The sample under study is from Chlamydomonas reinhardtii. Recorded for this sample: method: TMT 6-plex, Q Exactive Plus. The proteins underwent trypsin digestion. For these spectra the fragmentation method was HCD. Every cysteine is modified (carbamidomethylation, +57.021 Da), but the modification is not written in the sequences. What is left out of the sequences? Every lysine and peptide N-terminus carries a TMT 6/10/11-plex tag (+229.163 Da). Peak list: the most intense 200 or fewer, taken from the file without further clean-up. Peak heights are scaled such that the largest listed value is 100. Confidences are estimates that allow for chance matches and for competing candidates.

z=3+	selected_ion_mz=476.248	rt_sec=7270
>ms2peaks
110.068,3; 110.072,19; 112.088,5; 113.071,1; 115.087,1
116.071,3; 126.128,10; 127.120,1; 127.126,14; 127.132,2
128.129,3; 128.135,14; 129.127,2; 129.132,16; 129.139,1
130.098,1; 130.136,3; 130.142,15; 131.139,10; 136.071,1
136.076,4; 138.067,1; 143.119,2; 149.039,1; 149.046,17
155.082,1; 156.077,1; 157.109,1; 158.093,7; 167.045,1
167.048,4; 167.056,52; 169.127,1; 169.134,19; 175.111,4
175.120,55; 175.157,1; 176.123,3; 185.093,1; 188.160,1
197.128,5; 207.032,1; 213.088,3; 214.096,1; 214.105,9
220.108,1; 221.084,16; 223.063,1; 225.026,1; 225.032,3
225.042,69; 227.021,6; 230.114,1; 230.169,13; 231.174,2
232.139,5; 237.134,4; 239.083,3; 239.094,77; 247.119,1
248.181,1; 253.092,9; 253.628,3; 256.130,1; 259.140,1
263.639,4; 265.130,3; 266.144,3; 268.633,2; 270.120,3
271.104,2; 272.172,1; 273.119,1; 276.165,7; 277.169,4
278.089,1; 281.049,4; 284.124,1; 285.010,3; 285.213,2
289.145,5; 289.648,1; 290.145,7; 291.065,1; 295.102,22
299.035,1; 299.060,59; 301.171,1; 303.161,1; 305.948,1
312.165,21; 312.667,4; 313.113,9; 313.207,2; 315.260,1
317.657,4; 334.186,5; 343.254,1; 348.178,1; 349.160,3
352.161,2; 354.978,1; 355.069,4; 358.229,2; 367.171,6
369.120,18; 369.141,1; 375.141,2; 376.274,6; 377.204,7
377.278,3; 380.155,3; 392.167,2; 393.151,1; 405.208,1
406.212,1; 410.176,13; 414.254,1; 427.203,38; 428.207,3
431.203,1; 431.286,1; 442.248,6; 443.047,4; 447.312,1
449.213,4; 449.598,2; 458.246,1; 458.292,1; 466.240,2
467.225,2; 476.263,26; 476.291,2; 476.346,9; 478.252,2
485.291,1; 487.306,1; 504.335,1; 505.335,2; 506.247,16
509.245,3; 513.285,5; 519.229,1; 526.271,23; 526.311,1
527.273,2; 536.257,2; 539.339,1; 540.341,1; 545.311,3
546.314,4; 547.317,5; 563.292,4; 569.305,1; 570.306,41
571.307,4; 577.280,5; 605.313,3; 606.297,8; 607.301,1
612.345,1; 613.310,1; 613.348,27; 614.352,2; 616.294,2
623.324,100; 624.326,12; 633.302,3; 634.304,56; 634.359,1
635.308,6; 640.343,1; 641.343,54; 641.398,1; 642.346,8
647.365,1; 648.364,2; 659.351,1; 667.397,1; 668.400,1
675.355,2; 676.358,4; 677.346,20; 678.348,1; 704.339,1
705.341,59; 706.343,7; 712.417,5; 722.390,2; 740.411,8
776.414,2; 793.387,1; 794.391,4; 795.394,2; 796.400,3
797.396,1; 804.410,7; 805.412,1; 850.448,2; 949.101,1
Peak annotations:
110.072: H immonium
112.088: R-NH3 immonium
126.128: reporter ion
127.120: reporter ion
127.126: reporter ion
127.132: reporter ion
128.129: reporter ion
128.135: reporter ion
129.127: reporter ion
129.132: reporter ion
129.139: reporter ion
130.136: reporter ion
130.142: reporter ion
131.139: reporter ion
157.109: y1-H2O+
158.093: y1-NH3+
175.120: y1+
176.123: y1+ M+1
214.105: y3++
230.169: cleaved tag
231.174: cleaved tag M+1
263.639: y4++
273.119: y2-NH3+
290.145: y2+
303.161: y5-H2O++
312.165: y5++
312.667: y5++ M+1
334.186: internal PVH
352.161: internal VHD
377.204: b1+
410.176: y3-NH3+
427.203: y3+
428.207: y3+ M+1
442.248: b2-CH4SO+
449.213: internal PVHD
478.252: a2+
506.247: b2+
509.245: y4-NH3+
513.285: b3-CH4SO+
526.271: y4+
527.273: y4+ M+1
570.306: b4-CH4SO+
571.307: b4-CH4SO+ M+1
577.280: b3+
605.313: y5-H2O+
606.297: y5-NH3+
607.301: y5-NH3+ M+1
616.294: b4-H2O+
623.324: y5+
624.326: y5+ M+1
634.304: b4+
635.308: b4+ M+1
641.343: b5-CH4SO+
642.346: b5-CH4SO+ M+1
677.346: a5+
678.348: a5+ M+1
705.341: b5+
706.343: b5+ M+1
722.390: y6+
740.411: b6-CH4SO+
776.414: a6+
804.410: b6+
805.412: b6+ M+1
850.448: y8+
Match: M[+15.9949]EAGAVPVHDR - high, 99%
Modified residues: oxidation on M1
Monoisotopic mass: 1425.7237 Da
Matched intensity: 54%
Bond coverage: 10 of 10
From protein: Kinesin motor domain-containing protein (CHLRE_12g546100v5, A0A2K3D6I6)
Location: 791-801
Protein's organism: Chlamydomonas reinhardtii
Order not fixed by the main ion series: none